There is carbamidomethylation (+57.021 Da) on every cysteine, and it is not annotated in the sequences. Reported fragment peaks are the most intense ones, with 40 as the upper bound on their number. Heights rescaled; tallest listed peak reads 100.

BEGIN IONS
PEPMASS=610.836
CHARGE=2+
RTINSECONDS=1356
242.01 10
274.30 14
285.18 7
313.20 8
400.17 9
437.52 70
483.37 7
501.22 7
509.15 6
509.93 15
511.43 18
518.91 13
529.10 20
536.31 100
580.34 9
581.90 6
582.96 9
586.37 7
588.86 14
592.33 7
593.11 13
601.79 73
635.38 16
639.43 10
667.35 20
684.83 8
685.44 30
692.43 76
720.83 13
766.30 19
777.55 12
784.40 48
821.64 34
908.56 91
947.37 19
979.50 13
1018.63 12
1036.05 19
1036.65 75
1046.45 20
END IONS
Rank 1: AIGASEGVVYVR (near certain)
Formula: C54H89N15O17
Calculated mass: 1219.6561 Da
Intensity explained: 85%
Bond coverage: 10 of 11
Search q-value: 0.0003
Source protein: NADH-quinone oxidoreductase subunit NuoF (FXB42_01830, A0A5D0WX77)
Location: 212-223
Neutral mass: 1219.657 Da
Residues the ladder does not order: A1-I2
Fragment assignments: 242.01 [b_3], 274.30 [y_2], 285.18 [a_4], 313.20 [b_4], 400.17 [b_5], 437.52 [y_3], 501.22 [a_6], 509.93 [y_10-18^2], 518.91 [y_10^2], 529.10 [b_6], 536.31 [y_4], 586.37 [b_7], 601.79 [parent-18^2], 635.38 [y_5], 667.35 [b_8-18], 685.44 [b_8], 692.43 [y_6], 766.30 [b_9-18], 784.40 [b_9], 821.64 [y_7], 908.56 [y_8], 947.37 [b_10], 979.50 [y_9], 1018.63 [a_11 or y_10-18], 1036.65 [y_10], 1046.45 [b_11]

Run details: Species in the dataset: Acetobacterium wieringae and Anaerotignum neopropionicum DSM 3847. Experimental condition: strain: Acetobacterium wieringae strain JM + Anaerotignum neopropionicum DSM 3847; material: cell pellet; treatment: carbon monoxide with 20 mM acetate; medium: basal medium with 1 mM formate, 0.1 g/L yeast extract, 20 mM acetate, CO/N2/CO2 (50:30:20) headspace; time: day 4; extract: SDS lysate, in-gel trypsin digest; fraction: gel slice 1. Protease for the digest: trypsin. Instrument: LTQ Orbitrap; fragmentation: CID. MS2 resolution: low (0.5 m/z tolerance).